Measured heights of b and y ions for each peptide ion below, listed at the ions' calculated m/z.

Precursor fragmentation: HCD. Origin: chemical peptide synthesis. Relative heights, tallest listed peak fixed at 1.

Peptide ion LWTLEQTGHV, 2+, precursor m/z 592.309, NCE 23
118.086(0.03) y1, 255.145(0.03) y2, 300.171(0.41) b2, 312.167(0.02) y3,
401.218(0.10) b3, 413.214(0.05) y4, 533.769(0.03) b9++, 535.767(0.09) y9++,
541.273(0.06) y5, 670.315(0.19) y6, 783.400(0.19) y7, 884.447(1.00) y8,
1070.526(0.06) y9

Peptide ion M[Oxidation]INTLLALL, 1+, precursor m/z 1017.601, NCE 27
245.186(0.23) y2, 261.127(0.49) b2, 375.170(0.27) b3, 476.217(0.62) b4,
589.301(0.64) b5, 702.385(0.55) b6, 773.423(1.00) b7, 886.507(0.65) b8

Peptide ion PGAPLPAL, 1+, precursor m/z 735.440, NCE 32
155.081(0.08) b2, 203.139(0.03) y2, 226.119(0.65) b3, 300.192(1.00) y3,
323.171(0.51) b4, 413.276(0.04) y4, 436.255(0.77) b5, 510.329(0.25) y5,
533.308(0.04) b6, 581.366(0.06) y6, 604.345(0.11) b7

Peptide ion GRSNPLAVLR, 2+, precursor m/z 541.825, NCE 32
175.119(1.00) y1, 214.130(0.21) b2, 288.203(0.09) y2, 301.162(0.05) b3,
313.174(0.08) b6++, 334.726(0.15) y6++, 348.693(0.17) b7++, 387.271(0.12) y3,
398.227(0.07) b8++, 415.205(0.10) b4, 458.309(0.20) y4, 513.314(0.14) y9++,
571.393(0.07) y5, 625.342(0.12) b6, 668.445(0.68) y6, 696.379(0.40) b7,
782.488(0.18) y7, 795.447(0.53) b8, 869.520(0.59) y8, 908.531(0.40) b9

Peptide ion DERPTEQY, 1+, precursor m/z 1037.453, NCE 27
310.140(0.01) y2, 401.178(0.14) b3, 637.283(0.10) y5, 728.321(0.13) b6,
793.384(0.11) y6, 856.380(0.05) b7, 922.427(1.00) y7

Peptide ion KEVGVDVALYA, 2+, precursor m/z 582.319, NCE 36
253.118(0.96) y2, 258.145(0.07) b2, 314.669(0.03) b6++, 357.213(0.14) b3,
364.203(0.03) b7++, 414.235(0.10) b4, 513.303(0.25) b5, 628.330(0.48) b6,
727.398(0.45) b7, 798.436(1.00) b8, 911.520(0.51) b9

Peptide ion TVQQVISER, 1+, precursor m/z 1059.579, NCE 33
175.119(1.00) y1, 201.123(0.11) b2, 304.162(0.10) y2, 329.182(0.38) b3,
391.194(0.16) y3, 457.241(0.87) b4, 504.278(0.14) y4, 556.309(0.80) b5,
603.346(0.12) y5, 669.393(0.18) b6

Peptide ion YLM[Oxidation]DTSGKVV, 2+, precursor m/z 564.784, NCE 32
118.086(0.19) y1, 217.155(0.33) y2, 277.155(0.63) b2, 345.250(0.11) y3,
402.271(0.17) y4, 424.190(0.25) b3, 426.710(0.14) y8++, 456.710(0.04) b8++,
483.252(0.15) y9++, 489.303(0.22) y5, 506.244(0.07) b9++, 539.217(0.13) b4,
590.351(0.28) y6, 640.265(0.13) b5, 705.378(0.48) y7, 727.297(0.05) b6,
852.413(1.00) y8, 912.413(0.17) b8, 965.497(0.16) y9, 1011.482(0.05) b9

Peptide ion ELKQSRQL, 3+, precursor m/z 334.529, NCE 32
132.102(0.46) y1, 243.134(0.37) b2, 371.714(0.57) b6++, 380.227(0.09) y6++,
416.262(0.35) y3, 503.294(1.00) y4, 631.352(0.80) y5, 742.421(0.11) b6

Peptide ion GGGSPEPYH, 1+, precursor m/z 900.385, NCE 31
156.077(0.43) y1, 259.104(0.03) b4, 319.140(0.07) y2, 356.156(0.04) b5,
416.193(1.00) y3, 485.199(0.07) b6, 545.235(0.05) y4, 642.288(0.24) y5,
745.315(0.11) b8

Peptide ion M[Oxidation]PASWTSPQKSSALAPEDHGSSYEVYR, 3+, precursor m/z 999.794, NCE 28
175.119(0.11) y1, 245.095(0.28) b2, 316.133(0.25) b3, 403.165(0.15) b4,
437.251(0.08) y3, 549.254(0.22) y9++, 589.244(0.07) b5, 606.768(0.15) y10++,
690.292(0.10) b6, 719.815(1.00) y12++, 729.357(0.05) y5, 755.334(0.28) y13++,
777.324(0.08) b7, 780.380(0.05) b15++, 816.389(0.09) y6, 847.394(0.05) y15++,
903.421(0.12) y7, 934.427(0.06) y17++, 960.442(0.37) y8, 998.474(0.07) y18++,
1002.435(0.06) b9, 1019.470(0.05) b19++, 1097.501(0.32) y9, 1111.030(0.33) y20++,
1154.546(0.26) y21++, 1205.069(0.35) y22++, 1212.528(0.11) y10, 1298.109(0.14) y23++,
1341.625(0.18) y24++, 1425.670(0.06) y26++, 1438.623(0.86) y12, 1509.661(0.23) y13,
1559.752(0.06) b15, 1622.745(0.08) y14

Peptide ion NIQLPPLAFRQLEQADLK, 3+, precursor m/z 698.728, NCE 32
147.113(0.06) y1, 228.134(0.17) b2, 260.197(0.19) y2, 356.193(0.27) b3,
375.224(0.03) y3, 446.261(0.03) y4, 469.277(0.05) b4, 574.320(0.03) y5,
703.362(0.02) y6, 764.928(0.10) y13++, 813.454(1.00) y14++, 869.996(0.18) y15++,
934.025(0.17) y16++, 1318.711(0.01) y11, 1528.848(0.01) y13, 1625.901(0.01) y14